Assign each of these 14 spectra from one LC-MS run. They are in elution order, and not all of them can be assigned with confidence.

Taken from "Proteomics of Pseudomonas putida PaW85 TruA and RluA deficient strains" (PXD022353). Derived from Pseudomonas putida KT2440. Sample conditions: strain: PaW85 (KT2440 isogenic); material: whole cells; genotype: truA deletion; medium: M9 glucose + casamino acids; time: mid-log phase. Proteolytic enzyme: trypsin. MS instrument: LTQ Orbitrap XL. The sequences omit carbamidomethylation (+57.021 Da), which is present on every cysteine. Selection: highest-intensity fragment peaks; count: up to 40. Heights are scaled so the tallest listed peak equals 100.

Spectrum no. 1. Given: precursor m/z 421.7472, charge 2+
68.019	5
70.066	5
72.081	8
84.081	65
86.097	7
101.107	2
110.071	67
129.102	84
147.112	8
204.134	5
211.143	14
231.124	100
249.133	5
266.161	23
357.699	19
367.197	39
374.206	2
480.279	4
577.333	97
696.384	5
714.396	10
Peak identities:
* 147.112 = y1
* 204.134 = y2
* 367.197 = y3
* 480.279 = y4
* 577.333 = y5
* 714.396 = y6
* 357.699 = y6^2
* 266.161 = b2
* 696.384 = b6
* 129.102 = y1-H2O
* 249.133 = b2-NH3
* 101.107 = a1
* 211.143 = internal-PI
* 374.206 = internal-PIY
* 70.066 = imm(P)
* 84.081 = imm(K-NH3)
* 86.097 = imm(L/I)
* 110.071 = imm(H)
Call: KHPIYGK
Est. probability: 99%
Species: Pseudomonas putida
Observed mass: 841.480 Da
Termini: one end was not made by the enzyme

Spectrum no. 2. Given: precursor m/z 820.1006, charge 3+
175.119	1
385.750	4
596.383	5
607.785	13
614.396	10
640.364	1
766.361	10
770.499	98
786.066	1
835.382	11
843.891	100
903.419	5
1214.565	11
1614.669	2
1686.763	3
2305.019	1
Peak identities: -
Call: no confident match
Observed mass: 2457.280 Da

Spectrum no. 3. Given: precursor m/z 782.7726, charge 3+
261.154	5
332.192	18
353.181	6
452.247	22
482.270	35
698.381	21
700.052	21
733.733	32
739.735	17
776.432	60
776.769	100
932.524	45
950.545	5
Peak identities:
* 482.270 = y4
* 950.545 = y9
* 698.381 = b12^2
* 932.524 = b17^2
* 776.432 = parent-H2O^3
* 776.769 = parent-NH3^3
Call: RDDVERGQVLVKPGSVKPHTK with an M+1 precursor
Est. probability: 60%
Observed mass: 2345.296 Da (M+1 peak)

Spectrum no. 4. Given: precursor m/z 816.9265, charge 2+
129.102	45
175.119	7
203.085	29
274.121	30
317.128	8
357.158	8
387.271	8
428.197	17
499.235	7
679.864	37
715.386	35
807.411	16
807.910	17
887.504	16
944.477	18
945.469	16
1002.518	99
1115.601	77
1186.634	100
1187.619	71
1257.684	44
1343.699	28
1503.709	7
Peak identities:
* 175.119 = y1
* 387.271 = y3
* 887.504 = y7
* 1002.518 = y8
* 1115.601 = y9
* 1186.634 = y10
* 1257.684 = y11
* 679.864 = y12^2
* 715.386 = y13^2
* 203.085 = b2
* 274.121 = b3
* 357.158 = b4-H2O
* 428.197 = b5-H2O
* 499.235 = b6-H2O
* 807.411 = parent-H2O^2
* 807.910 = parent-NH3^2
Call: MAATAAIDEQKDVIR with an M+1 precursor
Est. probability: 99%
Species: Pseudomonas putida
Observed mass: 1631.838 Da (M+1 peak)

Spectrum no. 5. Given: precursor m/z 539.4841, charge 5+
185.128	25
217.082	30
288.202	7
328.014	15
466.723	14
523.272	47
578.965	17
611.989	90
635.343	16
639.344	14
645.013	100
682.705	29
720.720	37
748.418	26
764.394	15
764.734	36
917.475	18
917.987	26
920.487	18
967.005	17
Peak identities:
* 523.272 = y4
* 466.723 = y8^2
* 578.965 = y15^3
* 917.475 = y16^2
* 611.989 = y16^3
* 967.005 = y17^2
* 645.013 = y17^3
* 682.705 = y18^3
* 720.720 = y19^3
* 764.394 = y20^3
* 185.128 = b2
* 217.082 = internal-TD
* 764.734 = y20^3 13C
Call: ALTDMNIVVAERVPLHTGHNPHNR with an M+2 precursor
Est. probability: 85%
Species: Pseudomonas putida
Observed mass: 2692.384 Da (M+2 peak)

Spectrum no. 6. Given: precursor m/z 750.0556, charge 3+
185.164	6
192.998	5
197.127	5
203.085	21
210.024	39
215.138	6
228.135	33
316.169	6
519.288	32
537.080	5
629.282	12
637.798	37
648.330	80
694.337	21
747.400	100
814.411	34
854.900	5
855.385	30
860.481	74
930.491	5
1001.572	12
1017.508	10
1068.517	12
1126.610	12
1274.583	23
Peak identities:
* 519.288 = y5
* 648.330 = y6
* 747.400 = y7
* 860.481 = y8
* 215.138 = b2
* 1274.583 = b11
* 637.798 = b11^2
* 694.337 = b12^2
* 197.127 = b2-H2O
* 629.282 = b11-NH3^2
* 228.135 = internal-NI
Call: LTEQGLRCDSNILVETATAR with an M+1 precursor
Est. probability: 90%
Species: Pseudomonas putida
Observed mass: 2247.145 Da (M+1 peak)

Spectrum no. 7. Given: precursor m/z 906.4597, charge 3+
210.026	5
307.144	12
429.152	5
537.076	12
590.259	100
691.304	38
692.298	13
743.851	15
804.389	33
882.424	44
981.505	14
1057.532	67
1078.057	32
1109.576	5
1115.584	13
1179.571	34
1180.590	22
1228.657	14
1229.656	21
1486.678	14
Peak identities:
* 882.424 = y7
* 981.505 = y8
* 1109.576 = y9
* 1180.590 = y10
* 1078.057 = y20^2
Call: GEFEVPRPQPLTGGAAQVTDYSLQR with an M+1 precursor
Est. probability: 60%
Observed mass: 2716.357 Da (M+1 peak)

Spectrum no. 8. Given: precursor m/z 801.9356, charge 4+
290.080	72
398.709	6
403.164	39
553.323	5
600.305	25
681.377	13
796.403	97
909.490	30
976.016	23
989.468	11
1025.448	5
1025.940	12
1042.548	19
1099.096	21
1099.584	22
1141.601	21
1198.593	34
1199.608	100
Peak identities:
* 553.323 = y4
* 681.377 = y5
* 796.403 = y6
* 398.709 = y6^2
* 909.490 = y7
* 976.016 = y17^2
* 1042.548 = b10
* 1141.601 = b11
* 1099.096 = b21^2
Call: LSELAKVEGDVISVQSLKDANVIN(deam)QHIQR
Est. probability: 85%
Species: Pseudomonas putida
Observed mass: 3203.713 Da

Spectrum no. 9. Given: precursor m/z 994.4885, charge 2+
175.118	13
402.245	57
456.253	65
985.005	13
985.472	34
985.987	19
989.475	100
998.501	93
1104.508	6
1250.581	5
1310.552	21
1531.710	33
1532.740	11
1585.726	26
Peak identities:
* 175.118 = y1
* 402.245 = y3
* 989.475 = y8
* 1104.508 = y9
* 1531.710 = y12
* 456.253 = b4
* 998.501 = b8
* 1585.726 = b13
* 985.472 = parent-NH3^2
Call: ARIDQWIDWQASDLNR with an M+1 precursor
Est. probability: 90%
Species: Pseudomonas putida
Observed mass: 1986.962 Da (M+1 peak)

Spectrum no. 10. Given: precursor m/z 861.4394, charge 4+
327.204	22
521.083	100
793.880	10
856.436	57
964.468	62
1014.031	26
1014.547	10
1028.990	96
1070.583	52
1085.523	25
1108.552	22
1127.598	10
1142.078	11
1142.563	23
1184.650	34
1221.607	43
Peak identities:
* 793.880 = y13^2
* 964.468 = y17^2
* 1028.990 = y18^2
* 1085.523 = y19^2
* 1142.078 = y20^2
* 856.436 = parent-H2O^4
Call: GVSLTNTSIDGLLLEGGQVSFTHPYNQSGHRR with an M+2 precursor
Est. probability: 55%
Observed mass: 3441.728 Da (M+2 peak)

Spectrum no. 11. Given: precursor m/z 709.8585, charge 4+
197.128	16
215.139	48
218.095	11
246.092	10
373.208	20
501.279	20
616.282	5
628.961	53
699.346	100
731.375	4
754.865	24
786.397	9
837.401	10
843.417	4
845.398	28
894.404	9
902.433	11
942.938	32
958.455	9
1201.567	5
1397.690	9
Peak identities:
* 616.282 = y4
* 843.417 = y6
* 958.455 = y7
* 1201.567 = y9
* 1397.690 = y11
* 699.346 = y11^2
* 845.398 = y13^2
* 754.865 = y12-H2O^2
* 731.375 = b7-H2O
* 197.128 = internal-PV
Call: QLGIYSSVGQLYEPVDKDQVMFYR with an M+1 precursor
Est. probability: 90%
Species: Pseudomonas putida
Observed mass: 2835.405 Da (M+1 peak)

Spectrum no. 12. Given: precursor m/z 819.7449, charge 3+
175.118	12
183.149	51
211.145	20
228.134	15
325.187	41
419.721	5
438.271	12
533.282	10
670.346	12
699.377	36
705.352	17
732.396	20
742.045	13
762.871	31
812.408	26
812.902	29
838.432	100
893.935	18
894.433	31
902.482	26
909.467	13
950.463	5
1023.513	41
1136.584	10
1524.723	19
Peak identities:
* 175.118 = y1
* 533.282 = y4
* 838.432 = y7
* 419.721 = y7^2
* 909.467 = y8
* 1023.513 = y9
* 1136.584 = y10
* 705.352 = y12^2
* 1524.723 = y13
* 762.871 = y13^2
* 812.408 = y14^2
* 893.935 = y15^2
* 950.463 = y16^2
* 742.045 = y19^3
* 670.346 = b6
* 183.149 = internal-PL-CO
* 211.145 = internal-PL
* 228.134 = internal-LN
* 325.187 = internal-PLN
* 438.271 = internal-PLNL
* 894.433 = y15^2 13C
Call: MTPLNLYVN(deam)SWLNAPAHTAWR with an M+1 precursor
Est. probability: 90%
Species: Pseudomonas putida
Observed mass: 2456.213 Da (M+1 peak)

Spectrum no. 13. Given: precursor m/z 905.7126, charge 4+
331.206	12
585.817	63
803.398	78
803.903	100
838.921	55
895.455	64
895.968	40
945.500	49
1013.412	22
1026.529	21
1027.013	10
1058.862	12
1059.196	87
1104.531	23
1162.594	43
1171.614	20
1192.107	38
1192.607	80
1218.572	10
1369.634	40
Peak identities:
* 331.206 = y3
* 803.398 = y15^2
* 838.921 = y16^2
* 895.455 = y17^2
* 1026.529 = y19^2
* 1192.107 = y22^2
* 1058.862 = y29^3
* 1104.531 = b10-NH3
* 803.903 = y15^2 13C
* 1059.196 = y29^3 13C
* 1192.607 = y22^2 13C
Call: EISLPNMQHAIPAYYVIAPAEASSNLSRFDGVR with an M+3 precursor
Est. probability: 55%
Observed mass: 3618.821 Da (M+3 peak)

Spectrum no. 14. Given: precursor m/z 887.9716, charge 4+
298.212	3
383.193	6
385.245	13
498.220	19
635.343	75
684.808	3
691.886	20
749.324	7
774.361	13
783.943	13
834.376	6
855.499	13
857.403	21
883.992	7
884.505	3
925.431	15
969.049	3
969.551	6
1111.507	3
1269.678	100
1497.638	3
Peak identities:
* 855.499 = y8
* 1269.678 = y12
* 635.343 = y12^2
* 691.886 = y13^2
* 783.943 = y15^2
* 883.992 = y17^2
* 969.049 = y19^2
* 925.431 = b8
* 1111.507 = b10
* 684.808 = b12^2
* 1497.638 = b13
* 749.324 = b13^2
* 834.376 = b15^2
* 298.212 = internal-LAL
* 383.193 = internal-PGVE
* 385.245 = internal-ISLA
* 969.551 = y19^2 13C
Call: AYDPDHLLGEQEELGISLALIPTDTPGVEIGKR with an M+2 precursor
Est. probability: 90%
Species: Pseudomonas putida
Observed mass: 3547.857 Da (M+2 peak)